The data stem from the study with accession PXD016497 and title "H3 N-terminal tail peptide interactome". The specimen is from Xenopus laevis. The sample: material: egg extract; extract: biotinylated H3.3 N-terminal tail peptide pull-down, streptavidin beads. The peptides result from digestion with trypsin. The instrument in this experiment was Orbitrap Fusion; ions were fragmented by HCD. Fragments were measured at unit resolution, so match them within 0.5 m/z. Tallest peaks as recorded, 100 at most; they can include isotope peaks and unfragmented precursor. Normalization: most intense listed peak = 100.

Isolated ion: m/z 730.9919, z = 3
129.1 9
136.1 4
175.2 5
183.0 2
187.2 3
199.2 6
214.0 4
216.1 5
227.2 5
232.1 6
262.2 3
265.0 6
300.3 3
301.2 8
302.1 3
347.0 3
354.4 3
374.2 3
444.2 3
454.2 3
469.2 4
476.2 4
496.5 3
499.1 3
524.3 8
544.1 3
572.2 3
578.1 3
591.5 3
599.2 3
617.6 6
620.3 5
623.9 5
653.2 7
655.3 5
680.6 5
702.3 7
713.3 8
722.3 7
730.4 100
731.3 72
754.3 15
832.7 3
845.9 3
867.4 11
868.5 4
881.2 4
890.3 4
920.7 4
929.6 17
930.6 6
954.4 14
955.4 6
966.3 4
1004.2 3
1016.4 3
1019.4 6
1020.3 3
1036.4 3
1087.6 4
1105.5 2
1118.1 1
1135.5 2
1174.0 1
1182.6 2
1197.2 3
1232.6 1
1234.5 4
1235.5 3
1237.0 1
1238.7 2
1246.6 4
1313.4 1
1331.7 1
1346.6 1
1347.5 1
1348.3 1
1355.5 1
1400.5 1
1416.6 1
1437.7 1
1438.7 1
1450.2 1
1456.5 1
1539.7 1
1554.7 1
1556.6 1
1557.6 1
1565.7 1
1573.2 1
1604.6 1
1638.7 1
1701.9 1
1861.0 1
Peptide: YHTSQTGDEM[+15.9949]ASLTEYVSR (prob. 0.99)
Theoretical neutral mass: 2189.9535 Da | Error: +0.2 ppm | Residues the ladder does not order: Y1-H2, T3-G7, M10-A11, Y16-V17
Peak assignments: 136.1 (Imm-Y) | 175.2 (y_1) | 262.2 (y_2) | 301.2 (b_2) | 374.2 (a_3) | 524.3 (y_4) | 599.2 (b_5-H2O) | 653.2 (y_5) | 754.3 (y_6) | 867.4 (y_7) | 868.5 (y_7 13C) | 890.3 (b_8) | 954.4 (y_8) | 955.4 (y_8 13C) | 1019.4 (b_9) | 1020.3 (b_9 13C) | 1416.6 (y_12) | 1437.7 (b_13) | 1438.7 (b_13 13C) | 1556.6 (y_14-H2O) | 1557.6 (y_14-H2O 13C)